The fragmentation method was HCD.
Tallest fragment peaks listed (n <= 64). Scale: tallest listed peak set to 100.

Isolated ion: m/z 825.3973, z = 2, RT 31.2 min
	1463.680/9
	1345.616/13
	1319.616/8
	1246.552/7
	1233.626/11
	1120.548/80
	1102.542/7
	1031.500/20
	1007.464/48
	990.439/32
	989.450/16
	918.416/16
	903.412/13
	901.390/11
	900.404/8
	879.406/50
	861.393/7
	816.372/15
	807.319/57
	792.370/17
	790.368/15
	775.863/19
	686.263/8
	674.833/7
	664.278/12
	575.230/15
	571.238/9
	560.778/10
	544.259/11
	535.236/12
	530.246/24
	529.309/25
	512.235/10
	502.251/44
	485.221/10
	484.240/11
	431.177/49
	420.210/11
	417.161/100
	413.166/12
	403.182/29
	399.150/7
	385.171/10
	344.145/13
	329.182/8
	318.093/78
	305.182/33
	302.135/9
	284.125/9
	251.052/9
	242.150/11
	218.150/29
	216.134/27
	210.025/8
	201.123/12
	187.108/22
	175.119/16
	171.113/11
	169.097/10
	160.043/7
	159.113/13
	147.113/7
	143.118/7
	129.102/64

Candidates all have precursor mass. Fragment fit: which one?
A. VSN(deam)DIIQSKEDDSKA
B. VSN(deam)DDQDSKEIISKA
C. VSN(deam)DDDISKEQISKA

Option: A; peptide: VSN(deam)DIIQSKEDDSKA. Count the b and y ions that match: 19 for A, 10 for B and 10 for C.

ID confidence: secure
Peak annotations:
mz,ion
417.161,b4
1120.548,y10
318.093,internal-SN(deam)D
879.406,y8
431.177,internal-SN(deam)DI
1007.464,y9
502.251,a5
305.182,y3
990.439,y9-NH3
403.182,y4-NH3
218.150,y2
216.134,internal-SK
530.246,b5
187.108,b2
775.863,y14 2+
792.370,y7
989.450,y9-H2O
344.145,internal-N(deam)DI
1345.616,b12
159.113,a2
535.236,y5
664.278,y6
201.123,y2-NH3
1233.626,y11
420.210,y4
242.150,internal-IQ
169.097,b2-H2O
512.235,b5-H2O
560.778,y10 2+
284.125,b3-H2O
302.135,b3
1463.680,y13
329.182,internal-IQS
1102.542,y10-H2O
861.393,y8-H2O
674.833,y12 2+
399.150,b4-H2O